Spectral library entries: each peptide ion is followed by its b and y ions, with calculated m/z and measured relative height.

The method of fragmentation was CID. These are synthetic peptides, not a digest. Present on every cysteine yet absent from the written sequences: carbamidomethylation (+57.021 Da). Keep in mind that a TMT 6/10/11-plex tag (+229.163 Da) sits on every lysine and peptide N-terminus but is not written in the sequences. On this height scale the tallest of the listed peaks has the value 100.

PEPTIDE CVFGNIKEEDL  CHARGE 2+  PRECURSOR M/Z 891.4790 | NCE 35
390.201	4 "b1+"
489.269	6 "b2+"
505.214	1 "y4+"
573.814	1 "y8++"
636.338	4 "b3+"
639.376	6 "b7++"
647.348	1 "y9++"
693.359	3 "b4+"
703.897	14 "b8++"
768.418	21 "b9++"
807.402	5 "b5+"
825.932	100 "b10++"
862.472	6 "y5+"
920.486	4 "b6+"
975.556	1 "y6+"
1089.599	3 "y7+"
1146.620	8 "y8+"
1293.689	12 "y9+"
1392.757	5 "y10+"
1535.829	3 "b9+"

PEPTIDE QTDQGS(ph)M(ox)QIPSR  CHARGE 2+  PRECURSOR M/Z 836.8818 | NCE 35
262.151	1 "y2+"
358.229	10 "b1+"
359.204	65 "y3+"
374.195	1 "y6++"
459.276	6 "b2+"
472.288	13 "y4+"
486.204	2 "y8++"
550.234	2 "y9++"
574.303	100 "b3+"
600.346	10 "y5+"
607.747	7 "y10++"
702.362	8 "b4+"
747.382	74 "y6+"
759.383	15 "b5+"
914.380	3 "y7+"
926.382	1 "b6+"
971.402	6 "y8+"
1073.417	2 "b7+"
1099.460	4 "y9+"
1201.476	7 "b8+"
1214.487	3 "y10+"
1314.560	48 "b9+"
1315.535	25 "y11+"
1498.645	3 "b11+"

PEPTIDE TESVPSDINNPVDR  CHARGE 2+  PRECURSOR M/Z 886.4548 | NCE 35
331.218	6 "b1+"
460.260	25 "b2+"
486.267	9 "y4+"
547.292	47 "b3+"
600.310	9 "y5+"
646.361	63 "b4+"
714.353	5 "y6+"
743.414	2 "b5+"
827.437	82 "y7+"
830.446	3 "b6+"
942.464	3 "y8+"
945.473	65 "b7+"
1029.496	4 "y9+"
1058.557	6 "b8+"
1126.549	100 "y10+"
1172.600	7 "b9+"
1225.617	8 "y11+"
1286.643	15 "b10+"
1312.649	20 "y12+"
1441.692	8 "y13+"
1482.764	2 "b12+"
1597.791	38 "b13+"

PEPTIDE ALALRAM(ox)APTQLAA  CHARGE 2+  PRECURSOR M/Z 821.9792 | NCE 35
301.207	19 "b1+"
414.291	5 "b2+"
485.328	5 "b3+"
486.797	3 "b7++"
522.315	1 "b8++"
598.413	4 "b4+"
600.335	7 "y6+"
621.366	1 "b10++"
671.372	9 "y7+"
685.395	42 "b11++"
741.937	86 "b12++"
754.514	11 "b5+"
777.455	100 "b13++"
972.586	4 "b7+"
1043.623	12 "b8+"
1045.546	4 "y10+"
1158.630	1 "y11+"
1229.667	4 "y12+"
1241.724	1 "b10+"
1342.751	4 "y13+"
1369.782	1 "b11+"

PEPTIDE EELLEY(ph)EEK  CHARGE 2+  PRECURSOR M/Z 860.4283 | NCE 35
359.213	40 "b1+"
376.276	54 "y1+"
488.255	100 "b2+"
505.318	43 "y2+"
601.339	93 "b3+"
634.361	22 "y3+"
681.326	1 "y8++"
714.424	78 "b4+"
843.466	73 "b5+"
877.391	62 "y4+"
1006.433	30 "y5+"
1086.496	19 "b6+"
1119.517	97 "y6+"
1215.538	40 "b7+"
1232.601	70 "y7+"
1344.581	61 "b8+"
1361.644	16 "y8+"